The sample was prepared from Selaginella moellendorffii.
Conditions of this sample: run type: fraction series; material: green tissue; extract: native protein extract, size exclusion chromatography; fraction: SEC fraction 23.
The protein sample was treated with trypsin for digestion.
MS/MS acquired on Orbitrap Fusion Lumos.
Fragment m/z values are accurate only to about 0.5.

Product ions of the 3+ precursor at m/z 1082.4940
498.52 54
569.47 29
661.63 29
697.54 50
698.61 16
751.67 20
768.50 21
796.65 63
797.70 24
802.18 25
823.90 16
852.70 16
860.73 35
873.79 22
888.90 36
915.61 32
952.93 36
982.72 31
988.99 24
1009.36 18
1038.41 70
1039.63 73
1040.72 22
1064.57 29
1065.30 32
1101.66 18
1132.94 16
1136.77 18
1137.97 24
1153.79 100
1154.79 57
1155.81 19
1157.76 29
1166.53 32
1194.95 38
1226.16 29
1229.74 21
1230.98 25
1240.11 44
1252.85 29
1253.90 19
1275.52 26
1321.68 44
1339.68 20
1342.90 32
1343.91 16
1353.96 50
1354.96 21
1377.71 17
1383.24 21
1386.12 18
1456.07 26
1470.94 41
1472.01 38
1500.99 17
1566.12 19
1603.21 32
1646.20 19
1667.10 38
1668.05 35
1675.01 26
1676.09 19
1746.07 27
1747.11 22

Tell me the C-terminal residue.
That is arginine (R).

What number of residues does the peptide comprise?
28 amino acid residues.

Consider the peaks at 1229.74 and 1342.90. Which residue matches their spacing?
Gap 113.16: leucine or isoleucine (L/I), residue mass 113.08.

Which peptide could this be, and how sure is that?
NDM[Oxidation]VEYFGEQLQGFAFTVNGWVQSYGSR 99%

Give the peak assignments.
569.47	y5
697.54	y6
698.61	y6 iso1
768.50	b6
796.65	y7
797.70	y7 iso1
873.79	b15++
888.90	y16++
915.61	b7
952.93	y17++
982.72	y8
1009.36	y18++
1038.41	b18-H2O++
1039.63	y9
1040.72	y9 iso1
1101.66	b9
1132.94	b20++
1136.77	y10-NH3
1137.97	y20++
1153.79	y10
1154.79	y10 iso1
1166.53	y21++
1229.74	b10
1230.98	y22-H2O++
1252.85	y11
1253.90	y11 iso1
1275.52	b22++
1342.90	b11
1343.91	b11 iso1
1353.96	y12
1354.96	y12 iso1
1386.12	y24++
1470.94	b12
1472.01	b12 iso1
1500.99	y13
1675.01	b14
1676.09	b14 iso1
1746.07	b15
1747.11	b15 iso1

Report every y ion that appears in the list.
y5, y6, y7, y8, y9, y10, y11, y12, y13, y16, y17, y18, y20, y21 and y24.

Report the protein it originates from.
5-methyltetrahydropteroyltriglutamate--homocysteine S-methyltransferase (SELMODRAFT_171028, D8RFL9), residues 495 to 522 (shared; other genes: 1).